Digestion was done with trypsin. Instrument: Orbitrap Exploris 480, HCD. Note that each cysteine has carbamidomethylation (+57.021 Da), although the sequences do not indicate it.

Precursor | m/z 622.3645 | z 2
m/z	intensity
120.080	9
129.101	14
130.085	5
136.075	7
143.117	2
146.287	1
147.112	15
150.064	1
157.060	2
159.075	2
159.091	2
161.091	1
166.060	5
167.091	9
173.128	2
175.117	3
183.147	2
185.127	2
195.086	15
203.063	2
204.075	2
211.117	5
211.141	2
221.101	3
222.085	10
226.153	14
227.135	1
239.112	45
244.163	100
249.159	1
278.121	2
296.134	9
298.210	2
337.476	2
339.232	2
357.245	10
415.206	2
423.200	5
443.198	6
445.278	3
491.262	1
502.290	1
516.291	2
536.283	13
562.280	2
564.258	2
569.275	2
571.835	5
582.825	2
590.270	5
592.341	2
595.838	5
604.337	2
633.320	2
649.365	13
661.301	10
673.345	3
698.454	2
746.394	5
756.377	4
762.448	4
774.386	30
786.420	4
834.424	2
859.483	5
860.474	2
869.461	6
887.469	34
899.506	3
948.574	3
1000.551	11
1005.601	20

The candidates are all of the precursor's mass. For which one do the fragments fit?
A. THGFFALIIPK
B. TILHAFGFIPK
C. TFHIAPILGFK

A, THGFFALIIPK. b and y ions matched to peaks: 14 for A, 6 for B and 2 for C.

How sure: almost certain, 99%
Ion assignments:
120.08,immonium F
129.10,y1-H2O
130.09,y1-NH3
147.11,y1
167.09,HG-CO internal
183.15,IP-CO internal
185.13,AL internal
195.09,HG internal
211.12,a2
211.14,IP internal
221.10,b2-H2O
226.15,y2-H2O
227.14,y2-NH3
239.11,b2
244.16,y2
278.12,b3-H2O
296.13,b3
298.21,ALI internal
357.25,y3
415.21,a4
423.20,GFFA internal
443.20,b4
445.28,FALI internal
571.84,y10++
590.27,b5
661.30,b6
746.39,a7
756.38,b7-H2O
774.39,b7
869.46,b8-H2O
887.47,b8
948.57,y8
1000.55,b9
1005.60,y9